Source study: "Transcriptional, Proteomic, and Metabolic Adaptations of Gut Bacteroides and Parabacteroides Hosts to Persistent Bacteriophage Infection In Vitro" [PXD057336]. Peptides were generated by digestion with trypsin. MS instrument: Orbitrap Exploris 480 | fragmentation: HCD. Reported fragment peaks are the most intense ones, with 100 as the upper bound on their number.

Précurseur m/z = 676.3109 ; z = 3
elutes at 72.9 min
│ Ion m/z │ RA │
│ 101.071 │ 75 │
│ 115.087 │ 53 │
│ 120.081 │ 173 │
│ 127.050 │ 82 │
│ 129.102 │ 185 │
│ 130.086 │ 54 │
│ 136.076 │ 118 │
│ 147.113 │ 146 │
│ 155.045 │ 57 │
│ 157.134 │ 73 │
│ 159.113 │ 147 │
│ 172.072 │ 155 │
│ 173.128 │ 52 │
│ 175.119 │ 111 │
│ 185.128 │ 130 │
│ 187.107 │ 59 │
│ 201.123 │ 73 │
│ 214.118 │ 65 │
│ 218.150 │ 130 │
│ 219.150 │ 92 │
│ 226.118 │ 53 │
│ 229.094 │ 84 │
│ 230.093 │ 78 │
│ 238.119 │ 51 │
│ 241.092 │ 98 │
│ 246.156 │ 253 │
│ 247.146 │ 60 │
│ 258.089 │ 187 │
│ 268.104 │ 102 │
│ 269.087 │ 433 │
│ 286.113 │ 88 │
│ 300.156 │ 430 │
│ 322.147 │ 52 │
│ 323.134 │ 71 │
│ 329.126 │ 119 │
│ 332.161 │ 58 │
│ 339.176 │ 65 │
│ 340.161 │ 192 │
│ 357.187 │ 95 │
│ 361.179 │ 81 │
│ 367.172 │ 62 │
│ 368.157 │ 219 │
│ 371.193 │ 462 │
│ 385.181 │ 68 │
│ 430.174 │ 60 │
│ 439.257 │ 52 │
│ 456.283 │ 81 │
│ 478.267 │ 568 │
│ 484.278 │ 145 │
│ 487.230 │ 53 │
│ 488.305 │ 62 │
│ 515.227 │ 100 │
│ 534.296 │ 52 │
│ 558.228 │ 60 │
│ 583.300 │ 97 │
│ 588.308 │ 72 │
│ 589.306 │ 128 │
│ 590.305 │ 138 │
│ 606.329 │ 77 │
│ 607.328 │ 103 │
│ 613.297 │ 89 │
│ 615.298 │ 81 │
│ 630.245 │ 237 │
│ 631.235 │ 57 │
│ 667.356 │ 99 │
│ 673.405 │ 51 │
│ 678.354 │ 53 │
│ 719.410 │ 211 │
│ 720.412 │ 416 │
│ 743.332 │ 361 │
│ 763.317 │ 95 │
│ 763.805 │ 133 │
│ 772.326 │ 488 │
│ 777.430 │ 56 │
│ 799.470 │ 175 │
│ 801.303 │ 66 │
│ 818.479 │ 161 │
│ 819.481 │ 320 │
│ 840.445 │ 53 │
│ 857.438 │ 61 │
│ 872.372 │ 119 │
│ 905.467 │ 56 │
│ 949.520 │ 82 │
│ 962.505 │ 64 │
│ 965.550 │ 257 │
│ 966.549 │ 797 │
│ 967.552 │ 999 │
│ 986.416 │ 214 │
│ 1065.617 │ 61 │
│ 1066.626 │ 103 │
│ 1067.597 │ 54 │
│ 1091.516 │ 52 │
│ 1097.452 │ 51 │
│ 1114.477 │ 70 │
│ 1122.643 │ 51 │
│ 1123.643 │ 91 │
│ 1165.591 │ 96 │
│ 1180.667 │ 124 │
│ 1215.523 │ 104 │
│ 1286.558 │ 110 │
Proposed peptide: ADIALPC(cam)ATQNELN(-nh3)GDDAR, fair, 70%
Peak assignments: y1 = 175.119, y2 = 246.156, y3 = 361.179, y6 = 630.245, y7 = 743.332, y8 = 872.372, y9 = 986.416, y10 = 1114.477, y11 = 1215.523, y12 = 1286.558, y14++ = 772.326, b3 = 300.156, b4 = 371.193, b5 = 484.278, y4-NH3++ = 230.093, y10-NH3 = 1097.452, y14-H2O++ = 763.317, y14-NH3++ = 763.805, a5 = 456.283, internal-PC(cam)A = 329.126, internal-PC(cam)AT = 430.174, imm(Q) = 101.071